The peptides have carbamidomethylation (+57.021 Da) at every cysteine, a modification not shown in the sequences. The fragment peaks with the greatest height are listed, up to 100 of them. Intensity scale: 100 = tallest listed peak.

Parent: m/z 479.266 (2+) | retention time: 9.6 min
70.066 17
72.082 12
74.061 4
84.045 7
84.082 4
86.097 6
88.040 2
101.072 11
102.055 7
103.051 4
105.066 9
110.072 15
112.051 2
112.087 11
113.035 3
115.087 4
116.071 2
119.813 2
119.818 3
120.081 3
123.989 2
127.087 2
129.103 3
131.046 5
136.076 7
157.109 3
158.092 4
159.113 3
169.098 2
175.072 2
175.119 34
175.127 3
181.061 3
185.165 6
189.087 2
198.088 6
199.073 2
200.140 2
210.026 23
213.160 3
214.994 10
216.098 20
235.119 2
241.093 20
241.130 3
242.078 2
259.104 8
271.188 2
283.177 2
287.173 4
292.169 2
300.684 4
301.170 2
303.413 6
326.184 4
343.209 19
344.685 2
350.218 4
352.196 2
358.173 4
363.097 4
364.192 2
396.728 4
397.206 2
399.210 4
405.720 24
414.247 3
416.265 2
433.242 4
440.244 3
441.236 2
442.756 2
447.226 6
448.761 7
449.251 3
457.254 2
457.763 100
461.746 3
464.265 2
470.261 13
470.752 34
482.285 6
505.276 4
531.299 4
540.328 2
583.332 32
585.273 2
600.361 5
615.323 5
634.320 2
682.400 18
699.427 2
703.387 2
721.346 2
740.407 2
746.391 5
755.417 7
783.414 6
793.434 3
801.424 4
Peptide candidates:
1) [+43.0058]-SQVTRPAR, very likely
Modified residues: carbamylation on the N-terminus
Molecular formula: C38H68N16O13
Matched intensity: 44%
Cleavages seen: 5 of 7
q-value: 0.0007
Fragment matches: {"y1": 175.119, "y3": 343.209, "y5": 600.361, "y5++": 300.684, "y6": 699.427, "y6++": 350.218, "y7++": 414.247, "b1": 131.046, "b2": 259.104, "b3": 358.173, "b5": 615.323, "b7": 783.414, "y1-H2O": 157.109, "y1-NH3": 158.092, "y3-NH3": 326.184, "y4-NH3": 482.285, "y5-NH3": 583.332, "y5-NH3++": 292.169, "y6-NH3": 682.400, "b2-H2O": 241.093, "b2-NH3": 242.078, "a1": 103.051, "a7": 755.417, "parent-H2O++": 470.261, "parent-NH3++": 470.752, "imm P": 70.066, "imm V": 72.082, "imm T": 74.061, "imm Q-NH3": 84.045, "imm Q": 101.072, "imm R-NH3": 112.087}

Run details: Taxonomy: Candidatus Nitrospira inopinata. Digestion: trypsin. The spectra come from Q Exactive HF, and fragmentation was by HCD.